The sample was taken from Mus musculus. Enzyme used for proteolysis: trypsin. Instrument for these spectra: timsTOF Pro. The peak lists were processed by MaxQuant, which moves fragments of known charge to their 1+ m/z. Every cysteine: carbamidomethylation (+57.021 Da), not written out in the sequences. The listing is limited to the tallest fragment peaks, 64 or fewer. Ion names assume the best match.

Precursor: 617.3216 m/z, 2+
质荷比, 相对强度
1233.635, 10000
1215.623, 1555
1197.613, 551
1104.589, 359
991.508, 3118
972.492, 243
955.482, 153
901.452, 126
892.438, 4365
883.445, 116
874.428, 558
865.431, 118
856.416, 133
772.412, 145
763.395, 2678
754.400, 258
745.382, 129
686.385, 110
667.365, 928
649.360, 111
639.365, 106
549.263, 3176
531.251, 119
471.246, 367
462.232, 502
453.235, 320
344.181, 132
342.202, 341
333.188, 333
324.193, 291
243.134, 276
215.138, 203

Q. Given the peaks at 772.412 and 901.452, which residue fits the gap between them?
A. The gap amounts to 129.040; the matching residue is glutamate (E) at residue mass 129.043.

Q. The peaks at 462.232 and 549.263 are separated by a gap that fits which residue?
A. Delta = 87.031; match: serine (S) (residue mass 87.032).

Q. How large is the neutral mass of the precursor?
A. Take the m/z, subtract 1.00728, multiply what remains by 2, and you get 1232.629 Da.

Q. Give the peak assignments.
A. y3 at 333.188 | y4 at 462.232 | y5 at 549.263 | y6 at 763.395 | y7 at 892.438 | y8 at 991.508 | y9 at 1104.589 | b2 at 243.134 | b3 at 342.202 | b4 at 471.246 | b6 at 772.412 | b7 at 901.452 | b8 at 972.492 | y5-H2O at 531.251 | y6-H2O at 745.382 | y7-H2O at 874.428 | b3-H2O at 324.193 | b4-H2O at 453.235 | b5-H2O at 667.365 | b6-H2O at 754.400 | b7-H2O at 883.445 | a2 at 215.138 | prec at 1233.635 | internal-EK(+86.04) at 344.181

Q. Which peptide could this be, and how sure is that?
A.
1) ELVEK(+86.04)SEASR, probability 90%

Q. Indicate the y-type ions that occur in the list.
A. y3, y4, y5, y6, y7, y8 and y9.

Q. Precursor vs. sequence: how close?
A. Expected m/z 617.3197; deviation +3.1 ppm.

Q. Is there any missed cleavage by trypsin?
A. There are none.

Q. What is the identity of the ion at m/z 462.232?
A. m/z 462.232 is y4: the last 4 residues (EASR), charge 1+.